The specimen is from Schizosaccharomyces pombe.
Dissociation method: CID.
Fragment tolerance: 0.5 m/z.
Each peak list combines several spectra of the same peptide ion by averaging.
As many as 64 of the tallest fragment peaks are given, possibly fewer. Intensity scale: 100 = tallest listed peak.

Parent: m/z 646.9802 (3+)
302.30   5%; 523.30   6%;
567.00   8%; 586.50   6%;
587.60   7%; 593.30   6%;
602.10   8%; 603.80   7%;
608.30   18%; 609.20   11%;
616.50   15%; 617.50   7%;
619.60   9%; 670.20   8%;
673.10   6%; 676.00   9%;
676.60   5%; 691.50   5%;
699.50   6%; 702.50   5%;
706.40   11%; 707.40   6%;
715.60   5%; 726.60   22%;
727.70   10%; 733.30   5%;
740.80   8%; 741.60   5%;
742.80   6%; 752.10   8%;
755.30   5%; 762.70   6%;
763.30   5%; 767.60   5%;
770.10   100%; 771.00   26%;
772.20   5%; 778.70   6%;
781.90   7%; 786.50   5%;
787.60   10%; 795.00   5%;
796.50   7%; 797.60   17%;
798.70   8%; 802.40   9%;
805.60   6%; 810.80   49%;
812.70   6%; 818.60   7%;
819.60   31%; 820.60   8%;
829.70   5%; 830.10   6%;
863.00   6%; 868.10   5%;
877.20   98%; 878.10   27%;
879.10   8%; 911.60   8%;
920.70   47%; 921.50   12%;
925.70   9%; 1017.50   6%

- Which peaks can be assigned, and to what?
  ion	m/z
y5	691.50
y9 2+	567.00
y11 2+	676.00
y12 2+	726.60
y13 2+	770.10
y14 2+	819.60
y15 2+	877.20
y16 2+	920.70
y6-H2O	786.50

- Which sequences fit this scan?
  VSDVSTSMAQEIQRMEK
Confidence: high, 99%

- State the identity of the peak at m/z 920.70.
  mz=920.70; ion=y16 2+; description=the last 16 residues (SDVSTSMAQEIQRMEK), charge 2+

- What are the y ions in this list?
  y5, y9, y11, y12, y13, y14, y15 and y16.

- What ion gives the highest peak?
  The ion y13 2+ gives the peak at m/z 770.10; it corresponds to the last 13 residues (STSMAQEIQRMEK), charge 2+.